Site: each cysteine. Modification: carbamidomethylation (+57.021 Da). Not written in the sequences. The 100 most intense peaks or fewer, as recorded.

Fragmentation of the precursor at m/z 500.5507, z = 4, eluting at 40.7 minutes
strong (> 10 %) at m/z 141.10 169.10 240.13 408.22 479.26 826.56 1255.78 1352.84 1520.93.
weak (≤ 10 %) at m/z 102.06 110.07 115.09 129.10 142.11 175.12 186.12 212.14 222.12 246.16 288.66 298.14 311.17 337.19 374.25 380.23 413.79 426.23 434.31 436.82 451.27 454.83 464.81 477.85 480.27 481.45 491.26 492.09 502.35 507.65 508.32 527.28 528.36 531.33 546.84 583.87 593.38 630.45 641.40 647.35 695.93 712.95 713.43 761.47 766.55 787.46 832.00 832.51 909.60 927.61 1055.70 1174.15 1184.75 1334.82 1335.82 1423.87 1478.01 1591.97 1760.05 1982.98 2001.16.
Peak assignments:
  175.12 y1 +R
  246.16 y2 +A
  374.25 y3 +K
  502.35 y4 +K
  630.45 y5 +K
  826.56 y7 +PV
  413.79 y7^2+
  927.61 y8 +T
  1055.70 y9 +K
  528.36 y9^2+
  1184.75 y10 +E
  1255.78 y11 +A
  1352.84 y12 +P
  1423.87 y13 +A
  1520.93 y14 +P
  507.65 y14^3+
  1591.97 y15 +A
  531.33 y15^3+
  832.00 y16^2+ +A
  1760.05 y17 +P
  169.10 b2 +PA
  240.13 b3 +A
  337.19 b4 +P
  408.22 b5 +A
  479.26 b6 +A
  647.35 b8 +PA
  909.60 y8-18
  583.87 y10-18^2+
  1334.82 y12-18
  222.12 b3-18
  141.10 a2
  212.14 a3
  380.23 a5
  451.27 a6
  298.14 PAE internal
  311.17 AAPA internal
  426.23 PAEK internal
  527.28 PAEKT internal
  102.06 immonium E
  142.11 a2 isotope
  480.27 b6 isotope
  1335.82 y12-18 isotope
Peptide call: PAAPAAPAPAEKTPVKKKAR, 0.99
Modified residues: none | Chemical formula: C90H155N27O24 | Calculated monoisotopic mass: 1998.1738 Da | Bond coverage: 17 of 19 | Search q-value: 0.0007 | Species: Mus musculus | Order not fixed by the main ion series: P1-A2, P14-V15

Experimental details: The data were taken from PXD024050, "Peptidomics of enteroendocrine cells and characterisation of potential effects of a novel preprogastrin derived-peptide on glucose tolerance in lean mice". The sample was obtained from Mus musculus. Sample preparation did not include digestion with a protease. Mass spectrometer used: Q Exactive.